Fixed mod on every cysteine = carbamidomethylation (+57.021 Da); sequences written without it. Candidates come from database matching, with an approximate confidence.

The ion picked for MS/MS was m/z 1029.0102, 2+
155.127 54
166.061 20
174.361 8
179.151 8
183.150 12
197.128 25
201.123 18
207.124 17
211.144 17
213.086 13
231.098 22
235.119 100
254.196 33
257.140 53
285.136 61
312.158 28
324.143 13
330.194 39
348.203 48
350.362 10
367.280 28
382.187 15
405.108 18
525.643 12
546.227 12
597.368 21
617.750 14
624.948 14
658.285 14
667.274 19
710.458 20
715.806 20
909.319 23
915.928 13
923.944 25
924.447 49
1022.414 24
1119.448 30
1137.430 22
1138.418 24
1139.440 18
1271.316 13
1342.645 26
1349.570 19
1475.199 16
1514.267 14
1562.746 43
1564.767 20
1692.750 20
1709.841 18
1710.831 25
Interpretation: IPHFGYCDEIDLTELVK(+8.01)
Confidence in the match: 99%
Modifications: a heavy SILAC label on K17
Molecular formula: C87[13C]6H141N19[15N]2O29S
Monoisotopic mass: 2056.0067 Da
Cleavages seen: 10 of 16
Source protein: Lipoamide acyltransferase component of branched-chain alpha-keto acid dehydrogenase complex, mitochondrial (DBT, P11182)
Position in protein: 273-289
Protein's organism: Homo sapiens
Neutral mass: 2056.006 Da
Stretches of unproven order: I1-P2, G5-Y6, C7-E9, I10-D11, T13-E14
Labelled peaks: y1 = 155.127; a2 = 183.150; b2 = 211.144; y2 = 254.196; b3-H2O = 330.194; b3 = 348.203; y3 = 367.280; int(PHF) = 382.187; int(CDE) = 405.108; y5 = 597.368; y6 = 710.458; y15++ = 923.944; y15++ iso1 = 924.447; b9 = 1119.448; y11 = 1342.645; y13 = 1562.746; y14 = 1709.841; y14 iso1 = 1710.831

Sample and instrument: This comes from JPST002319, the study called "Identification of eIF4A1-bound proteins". The biological material was derived from Homo sapiens. Conditions of this sample: strain: HEK293; material: cells; extract: streptavidin pulldown; silac mix: light naive cells vs heavy SBP-tagged eIF4A1-expressing cells. Proteolytic enzyme: trypsin. MS instrument: Q Exactive.